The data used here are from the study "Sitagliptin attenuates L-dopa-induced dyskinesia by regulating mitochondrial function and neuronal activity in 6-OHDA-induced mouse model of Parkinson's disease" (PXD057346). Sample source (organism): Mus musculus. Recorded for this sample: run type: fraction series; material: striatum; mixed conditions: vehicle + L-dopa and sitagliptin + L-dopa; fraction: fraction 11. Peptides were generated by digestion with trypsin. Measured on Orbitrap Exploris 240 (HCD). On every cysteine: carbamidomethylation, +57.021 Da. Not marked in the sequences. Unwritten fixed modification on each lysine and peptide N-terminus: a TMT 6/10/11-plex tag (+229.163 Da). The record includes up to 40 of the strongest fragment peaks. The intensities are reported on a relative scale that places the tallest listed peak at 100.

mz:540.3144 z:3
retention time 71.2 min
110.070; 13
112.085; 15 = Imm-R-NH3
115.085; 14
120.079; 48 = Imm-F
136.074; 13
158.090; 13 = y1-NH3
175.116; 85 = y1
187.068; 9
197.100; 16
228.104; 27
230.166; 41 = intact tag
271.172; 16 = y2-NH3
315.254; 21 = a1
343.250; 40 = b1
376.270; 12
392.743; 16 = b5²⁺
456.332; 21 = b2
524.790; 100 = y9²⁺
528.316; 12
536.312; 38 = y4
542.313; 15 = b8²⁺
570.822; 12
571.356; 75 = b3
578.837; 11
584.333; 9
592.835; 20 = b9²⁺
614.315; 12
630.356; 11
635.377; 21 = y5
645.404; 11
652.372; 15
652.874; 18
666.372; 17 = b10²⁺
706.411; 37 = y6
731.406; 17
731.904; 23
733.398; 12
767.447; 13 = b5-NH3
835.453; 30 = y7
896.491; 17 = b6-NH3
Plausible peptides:
- LIDGREAVTFLR | 0.99
PTMs: only the fixed ones | Molecular formula: C70[13C]4H124N19[15N]O20 | Theoretical neutral mass: 1617.9405 Da | Error: -11.8 ppm | Bond coverage: 10 of 11 | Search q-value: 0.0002 | Neutral mass: 1617.921 Da